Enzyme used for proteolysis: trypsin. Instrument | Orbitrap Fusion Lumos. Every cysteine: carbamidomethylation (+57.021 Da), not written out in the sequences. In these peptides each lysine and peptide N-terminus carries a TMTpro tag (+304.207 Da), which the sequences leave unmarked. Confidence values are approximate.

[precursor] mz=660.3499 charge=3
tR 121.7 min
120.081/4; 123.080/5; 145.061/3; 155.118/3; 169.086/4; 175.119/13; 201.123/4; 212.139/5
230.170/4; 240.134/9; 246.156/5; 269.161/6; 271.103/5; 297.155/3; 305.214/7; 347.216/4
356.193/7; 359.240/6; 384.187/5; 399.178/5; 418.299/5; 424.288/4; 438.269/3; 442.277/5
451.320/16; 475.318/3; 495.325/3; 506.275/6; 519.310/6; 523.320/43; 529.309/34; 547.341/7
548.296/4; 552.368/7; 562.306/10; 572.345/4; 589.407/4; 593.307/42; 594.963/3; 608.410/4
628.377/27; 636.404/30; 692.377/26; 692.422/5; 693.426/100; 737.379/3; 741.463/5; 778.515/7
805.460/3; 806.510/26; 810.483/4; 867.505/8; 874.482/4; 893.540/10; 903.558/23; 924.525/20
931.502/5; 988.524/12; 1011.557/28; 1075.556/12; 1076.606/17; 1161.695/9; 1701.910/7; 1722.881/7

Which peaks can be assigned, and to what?
120.081 (immonium F), 145.061 (internal-SG), 175.119 (y1), 201.123 (internal-LS), 246.156 (y2), 297.155 (y5(2+)), 305.214 (tag ion), 359.240 (y3), 424.288 (a1), 442.277 (y4-64), 495.325 (a2), 506.275 (y4), 523.320 (b2), 529.309 (y5-64), 593.307 (y5), 608.410 (a3), 628.377 (y6-64), 636.404 (b3), 692.377 (y6), 693.426 (b4), 741.463 (y7-64), 778.515 (a5), 805.460 (y7), 806.510 (b5), 874.482 (y8-98), 893.540 (b6), 931.502 (y9-98), 988.524 (y10-98), 1075.556 (y11-98), 1076.606 (b9-98)

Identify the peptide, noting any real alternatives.
FALGLSGGS[Phospho]LVSM[Oxidation]LAR
Posterior probability: 99%

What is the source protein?
6-phosphogluconolactonase (Pgls, Q9CQ60), residues 41 to 56; number of other genes with the same peptide: 1.

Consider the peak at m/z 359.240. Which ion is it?
m/z 359.240: y3, the last 3 residues (LAR), charge 1+.

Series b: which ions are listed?
b2, b3, b4, b5 and b6.